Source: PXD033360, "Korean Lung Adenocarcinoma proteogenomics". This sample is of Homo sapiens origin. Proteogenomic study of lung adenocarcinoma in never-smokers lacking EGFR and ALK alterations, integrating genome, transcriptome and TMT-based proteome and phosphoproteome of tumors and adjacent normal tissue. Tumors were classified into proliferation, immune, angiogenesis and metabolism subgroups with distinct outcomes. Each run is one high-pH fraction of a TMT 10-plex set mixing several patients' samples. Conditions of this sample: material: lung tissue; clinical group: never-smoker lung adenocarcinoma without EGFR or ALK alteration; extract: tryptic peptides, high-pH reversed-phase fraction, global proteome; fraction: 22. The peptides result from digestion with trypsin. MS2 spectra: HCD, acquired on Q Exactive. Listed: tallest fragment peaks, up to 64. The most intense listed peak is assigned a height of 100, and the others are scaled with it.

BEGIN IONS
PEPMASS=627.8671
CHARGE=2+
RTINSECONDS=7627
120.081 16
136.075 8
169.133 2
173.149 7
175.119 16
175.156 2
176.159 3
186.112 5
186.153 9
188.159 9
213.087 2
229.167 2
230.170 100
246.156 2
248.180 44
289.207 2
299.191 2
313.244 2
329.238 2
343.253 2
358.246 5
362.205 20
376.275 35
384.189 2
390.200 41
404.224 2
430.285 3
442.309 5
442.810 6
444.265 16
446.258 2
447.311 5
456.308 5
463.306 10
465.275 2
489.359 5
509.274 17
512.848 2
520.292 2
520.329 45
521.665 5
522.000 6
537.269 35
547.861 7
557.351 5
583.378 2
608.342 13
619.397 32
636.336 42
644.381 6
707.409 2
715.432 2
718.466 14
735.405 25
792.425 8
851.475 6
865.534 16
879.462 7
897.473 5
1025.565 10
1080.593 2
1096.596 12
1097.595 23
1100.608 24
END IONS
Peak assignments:
- y_1, 376.28
- y_2, 463.31
- y_3, 520.33
- y_4, 619.40
- y_5, 718.47
- y_6, 865.53
- b_1, 390.20
- b_2, 537.27
- b_3, 636.34
- b_4, 735.41
- b_5, 792.43
- b_6, 879.46
- a_1, 362.21
- a_2, 509.27
- a_3, 608.34
- a_4, 707.41
- imm F, 120.08
- intact tag, 230.17
Likeliest peptide: (+229.16)-C(+57.02)FVVGSK(+229.16) (99%)
Elemental formula: C51[13C]8H97N11[15N]2O14S
Calculated mass: 1253.7208 Da
Share of listed intensity explained: 61%
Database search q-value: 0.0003
Organism: Homo sapiens
Order not shown by the fragments: none